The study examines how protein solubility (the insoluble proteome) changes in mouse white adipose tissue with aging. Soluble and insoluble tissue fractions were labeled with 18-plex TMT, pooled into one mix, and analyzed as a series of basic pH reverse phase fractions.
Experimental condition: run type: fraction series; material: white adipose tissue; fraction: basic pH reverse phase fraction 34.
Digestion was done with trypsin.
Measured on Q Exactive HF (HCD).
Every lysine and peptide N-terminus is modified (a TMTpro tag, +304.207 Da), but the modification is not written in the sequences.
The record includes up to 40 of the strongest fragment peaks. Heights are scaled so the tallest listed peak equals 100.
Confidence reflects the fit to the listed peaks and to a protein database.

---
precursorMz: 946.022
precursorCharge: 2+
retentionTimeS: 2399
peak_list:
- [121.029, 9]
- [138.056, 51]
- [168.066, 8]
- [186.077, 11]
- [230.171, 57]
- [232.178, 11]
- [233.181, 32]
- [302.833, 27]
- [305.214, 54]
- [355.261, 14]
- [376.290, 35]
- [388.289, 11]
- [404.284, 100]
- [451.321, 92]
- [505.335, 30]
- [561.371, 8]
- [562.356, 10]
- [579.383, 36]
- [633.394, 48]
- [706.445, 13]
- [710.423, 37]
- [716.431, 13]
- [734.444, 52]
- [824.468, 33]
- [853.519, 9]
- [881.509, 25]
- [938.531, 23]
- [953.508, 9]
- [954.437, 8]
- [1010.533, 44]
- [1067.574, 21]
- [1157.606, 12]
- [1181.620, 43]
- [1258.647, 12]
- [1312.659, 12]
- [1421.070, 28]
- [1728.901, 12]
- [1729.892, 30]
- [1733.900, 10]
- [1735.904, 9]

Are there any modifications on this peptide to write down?
No, nothing to report.

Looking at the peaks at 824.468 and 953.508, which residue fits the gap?
The spacing comes out at 129.040. That corresponds to glutamate (E), residue mass 129.043.

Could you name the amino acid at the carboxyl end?
K, that is, lysine.

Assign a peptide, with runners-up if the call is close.
VTQTFGENMQK (prob. 0.99)

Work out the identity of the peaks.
[(305.214, "cleaved tag"), (376.290, "a1"), (404.284, "b1"), (451.321, "y1"), (505.335, "b2"), (561.371, "y2-H2O"), (562.356, "y2-NH3"), (579.383, "y2"), (633.394, "b3"), (706.445, "a4"), (710.423, "y3"), (716.431, "b4-H2O"), (734.444, "b4"), (824.468, "y4"), (853.519, "a5"), (881.509, "b5"), (938.531, "b6"), (953.508, "y5"), (1010.533, "y6"), (1067.574, "b7"), (1157.606, "y7"), (1181.620, "b8"), (1258.647, "y8"), (1312.659, "b9")]

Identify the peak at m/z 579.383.
The peak at m/z 579.383 belongs to y2, i.e. the last 2 residues (QK), charge 1+.

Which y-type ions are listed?
y1, y2, y3, y4, y5, y6, y7 and y8.